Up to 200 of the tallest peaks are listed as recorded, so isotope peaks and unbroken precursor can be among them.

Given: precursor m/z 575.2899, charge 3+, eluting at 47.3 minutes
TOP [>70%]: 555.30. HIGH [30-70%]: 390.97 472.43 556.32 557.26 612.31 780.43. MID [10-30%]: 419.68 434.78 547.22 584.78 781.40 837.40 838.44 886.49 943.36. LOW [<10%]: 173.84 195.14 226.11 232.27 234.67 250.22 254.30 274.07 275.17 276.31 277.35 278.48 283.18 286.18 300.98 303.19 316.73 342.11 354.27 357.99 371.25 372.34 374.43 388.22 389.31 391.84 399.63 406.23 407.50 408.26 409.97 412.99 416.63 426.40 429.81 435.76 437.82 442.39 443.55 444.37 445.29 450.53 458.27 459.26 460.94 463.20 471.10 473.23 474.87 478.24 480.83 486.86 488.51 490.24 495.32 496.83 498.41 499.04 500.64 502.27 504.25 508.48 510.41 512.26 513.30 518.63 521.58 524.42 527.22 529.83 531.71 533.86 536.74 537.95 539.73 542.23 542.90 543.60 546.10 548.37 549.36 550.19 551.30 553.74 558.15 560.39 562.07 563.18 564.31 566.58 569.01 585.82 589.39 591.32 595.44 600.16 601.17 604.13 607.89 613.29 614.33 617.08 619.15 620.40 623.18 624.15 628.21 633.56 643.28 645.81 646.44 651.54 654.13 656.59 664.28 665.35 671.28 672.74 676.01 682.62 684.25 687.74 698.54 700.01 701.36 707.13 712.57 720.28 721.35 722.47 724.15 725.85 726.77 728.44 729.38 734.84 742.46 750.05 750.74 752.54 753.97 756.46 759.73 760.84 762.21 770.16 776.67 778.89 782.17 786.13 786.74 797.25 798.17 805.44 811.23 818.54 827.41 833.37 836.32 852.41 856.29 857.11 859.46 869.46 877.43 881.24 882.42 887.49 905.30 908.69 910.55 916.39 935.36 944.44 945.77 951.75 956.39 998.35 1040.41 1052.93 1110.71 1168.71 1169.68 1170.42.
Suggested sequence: EEQAPEPR(+6)PDTTVDK(+6)
Confidence in the match: 75%
Runners-up: none of these (prob. 25%)
Ion assignments: 458.27: b4; 472.43: y8^2 or b8^2; 555.30: b5; 786.13: b14^2; 943.36: b8 or y8

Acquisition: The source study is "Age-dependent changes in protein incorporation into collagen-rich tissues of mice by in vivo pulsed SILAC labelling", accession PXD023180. The biological source of the sample is Mus musculus. Digestion protease: trypsin. Fragmentation was done with CID. Low-resolution MS/MS; allow 0.5 m/z on fragment masses.